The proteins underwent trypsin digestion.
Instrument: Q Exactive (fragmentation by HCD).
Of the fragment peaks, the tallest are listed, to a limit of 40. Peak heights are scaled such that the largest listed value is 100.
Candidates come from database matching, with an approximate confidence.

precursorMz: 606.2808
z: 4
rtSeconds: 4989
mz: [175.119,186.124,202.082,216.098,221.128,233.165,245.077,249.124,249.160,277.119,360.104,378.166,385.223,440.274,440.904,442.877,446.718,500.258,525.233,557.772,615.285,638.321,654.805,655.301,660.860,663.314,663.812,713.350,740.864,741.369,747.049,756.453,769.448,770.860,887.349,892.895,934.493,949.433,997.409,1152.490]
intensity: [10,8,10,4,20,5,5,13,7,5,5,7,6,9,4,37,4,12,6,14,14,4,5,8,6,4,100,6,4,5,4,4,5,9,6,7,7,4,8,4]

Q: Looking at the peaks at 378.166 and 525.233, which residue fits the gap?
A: The gap amounts to 147.067; the matching residue is phenylalanine (F) at residue mass 147.068.

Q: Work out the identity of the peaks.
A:
663.81  y(11)^2+
442.88  y(11)^3+
221.13  a(2)
615.29  y(10)^2+
557.77  y(9)^2+
249.12  b(2)
500.26  y(8)^2+
175.12  y(1)
202.08  internal SN
440.27  y(3)
770.86  y(13)^2+
655.30  y(11)-NH3^2+
997.41  b(8)
378.17  b(3)
892.90  y(15)^2+
713.35  y(12)^2+
525.23  b(4)
245.08  internal DE
360.10  internal DED
277.12  internal FE
654.81  y(11)-H2O^2+
638.32  b(5)
949.43  y(16)^2+

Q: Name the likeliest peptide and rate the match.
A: TFEFLDEDVPDDSSNRDHKR (very high)

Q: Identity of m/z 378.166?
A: The signal at m/z 378.166 corresponds to b(3), namely the first 3 residues (TFE), charge 1+.

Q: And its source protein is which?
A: Zuotin (ZUO1, P32527), residues 232 to 251.

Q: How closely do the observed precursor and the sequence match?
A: With a calculated m/z of 606.2781, the error comes to +4.5 ppm.

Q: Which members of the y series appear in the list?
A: y1, y3, y8, y9, y10, y11, y12, y13, y15 and y16.